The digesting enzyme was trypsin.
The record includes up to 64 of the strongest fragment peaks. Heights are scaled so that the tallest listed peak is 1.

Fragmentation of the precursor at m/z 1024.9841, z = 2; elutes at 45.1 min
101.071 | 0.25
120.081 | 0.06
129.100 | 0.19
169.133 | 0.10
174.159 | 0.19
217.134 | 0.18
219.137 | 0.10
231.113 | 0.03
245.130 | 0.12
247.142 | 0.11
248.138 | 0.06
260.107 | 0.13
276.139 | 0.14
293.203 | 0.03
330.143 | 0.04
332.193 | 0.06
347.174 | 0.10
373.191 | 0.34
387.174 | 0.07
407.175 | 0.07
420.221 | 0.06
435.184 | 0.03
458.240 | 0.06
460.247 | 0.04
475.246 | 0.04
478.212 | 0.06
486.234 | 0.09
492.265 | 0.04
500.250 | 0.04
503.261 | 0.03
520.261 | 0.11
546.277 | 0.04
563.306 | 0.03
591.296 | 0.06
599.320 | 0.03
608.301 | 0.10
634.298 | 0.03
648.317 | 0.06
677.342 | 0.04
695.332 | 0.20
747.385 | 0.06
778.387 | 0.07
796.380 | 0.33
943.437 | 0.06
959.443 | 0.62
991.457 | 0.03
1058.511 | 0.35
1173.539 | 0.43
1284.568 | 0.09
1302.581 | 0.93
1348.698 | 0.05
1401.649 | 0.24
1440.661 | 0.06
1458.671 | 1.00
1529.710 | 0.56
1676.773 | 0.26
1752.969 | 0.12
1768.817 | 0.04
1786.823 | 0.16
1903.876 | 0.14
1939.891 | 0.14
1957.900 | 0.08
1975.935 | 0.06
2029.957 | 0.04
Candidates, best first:
1. LMQFAGVEDVYTSSTGSTR (prob. 0.99)
Explained intensity: 75%
Cleavages seen: 13 of 18
Neutral mass: 2047.954 Da
Residues the ladder does not order: L1-M2, S14-T15, G16-R19
Marked peaks: 420.221 is y4, 608.301 is y6, 695.332 is y7, 796.380 is y8, 959.443 is y9, 1058.511 is y10, 1173.539 is y11, 1302.581 is y12, 1401.649 is y13, 1458.671 is y14, 1529.710 is y15, 1676.773 is y16, 245.130 is b2, 373.191 is b3, 520.261 is b4, 591.296 is b5, 648.317 is b6, 747.385 is b7, 991.457 is b9, 503.261 is y5-H2O, 1284.568 is y12-H2O, 1440.661 is y14-H2O, 1786.823 is y17-H2O, 217.134 is a2, 492.265 is a4, 260.107 is MQ internal, 347.174 is QFA internal, 407.175 is MQF internal, 478.212 is MQFA internal, 101.071 is imm Q, 120.081 is imm F